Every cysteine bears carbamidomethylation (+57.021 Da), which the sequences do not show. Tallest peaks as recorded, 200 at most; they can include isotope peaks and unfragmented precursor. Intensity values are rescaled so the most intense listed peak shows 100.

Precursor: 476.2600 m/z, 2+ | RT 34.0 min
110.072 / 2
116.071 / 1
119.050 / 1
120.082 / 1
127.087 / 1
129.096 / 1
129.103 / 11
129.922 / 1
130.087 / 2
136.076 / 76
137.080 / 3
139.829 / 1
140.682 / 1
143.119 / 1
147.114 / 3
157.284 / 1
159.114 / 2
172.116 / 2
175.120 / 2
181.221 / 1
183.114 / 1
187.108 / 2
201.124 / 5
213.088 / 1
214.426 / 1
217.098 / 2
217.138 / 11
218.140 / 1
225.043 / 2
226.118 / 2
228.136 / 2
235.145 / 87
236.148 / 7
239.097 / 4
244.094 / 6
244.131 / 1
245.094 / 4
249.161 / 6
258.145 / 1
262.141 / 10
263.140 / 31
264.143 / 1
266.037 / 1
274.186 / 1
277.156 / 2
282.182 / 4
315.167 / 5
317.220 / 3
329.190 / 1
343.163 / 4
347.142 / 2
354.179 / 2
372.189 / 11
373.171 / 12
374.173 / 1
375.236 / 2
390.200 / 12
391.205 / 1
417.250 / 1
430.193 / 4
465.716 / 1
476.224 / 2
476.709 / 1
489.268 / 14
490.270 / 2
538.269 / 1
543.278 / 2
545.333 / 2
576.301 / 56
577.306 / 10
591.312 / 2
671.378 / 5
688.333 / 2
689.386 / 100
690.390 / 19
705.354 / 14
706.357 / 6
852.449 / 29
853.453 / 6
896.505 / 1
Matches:
* VYISVQDK 90%
Mods: none; Precursor mass error: -1.9 ppm; Matched intensity: 85%; Protein's organism: Homo sapiens; Observed mass: 950.505 Da; Residues the ladder does not order: none
What each peak is:
147.114: y1
262.141: y2
390.200: y3
489.268: y4
576.301: y5
689.386: y6
852.449: y7
263.140: b2
129.103: y1-H2O
130.087: y1-NH3
244.131: y2-H2O
372.189: y3-H2O
373.171: y3-NH3
671.378: y6-H2O
235.145: a2
159.114: internal-SV-CO
183.114: internal-IS-H2O
187.108: internal-SV
201.124: internal-IS
228.136: internal-VQ
244.094: internal-QD
249.161: internal-YI-CO
277.156: internal-YI
315.167: internal-SVQ
343.163: internal-VQD
430.193: internal-SVQD
136.076: imm(Y)
137.080: imm(Y) 13C
236.148: a2 13C
264.143: b2 13C
374.173: y3-NH3 13C
391.205: y3 13C
490.270: y4 13C
577.306: y5 13C
690.390: y6 13C
853.453: y7 13C

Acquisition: Material from Homo sapiens was analysed. Fragmentation: HCD.